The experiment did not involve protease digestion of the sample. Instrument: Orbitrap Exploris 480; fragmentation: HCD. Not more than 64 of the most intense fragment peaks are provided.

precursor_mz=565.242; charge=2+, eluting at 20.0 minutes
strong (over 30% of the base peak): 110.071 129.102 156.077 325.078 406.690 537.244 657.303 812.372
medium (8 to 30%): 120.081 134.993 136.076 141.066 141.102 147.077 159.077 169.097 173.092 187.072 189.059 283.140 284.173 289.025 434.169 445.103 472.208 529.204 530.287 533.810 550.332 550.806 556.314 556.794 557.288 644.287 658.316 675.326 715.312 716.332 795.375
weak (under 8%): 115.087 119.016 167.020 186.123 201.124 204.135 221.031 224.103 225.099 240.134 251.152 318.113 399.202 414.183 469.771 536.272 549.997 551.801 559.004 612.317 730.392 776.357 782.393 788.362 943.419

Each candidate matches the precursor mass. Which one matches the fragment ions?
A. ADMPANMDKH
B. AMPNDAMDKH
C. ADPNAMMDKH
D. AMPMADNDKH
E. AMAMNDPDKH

(A)
How many b and y ions match? 10 for A, 5 for B, 6 for C, 3 for D and 3 for E.

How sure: 0.99
Fragment matches: 812.372 is y7, 156.077 is y1, 406.690 is y7 2+, 110.071 is H immonium, 657.303 is int(PANMDK), 187.072 is b2, 472.208 is y8 2+, 159.077 is a2, 644.287 is y5, 283.140 is int(PAN), 284.173 is y2, 943.419 is y8, 318.113 is b3, 399.202 is y3, 414.183 is int(MPAN)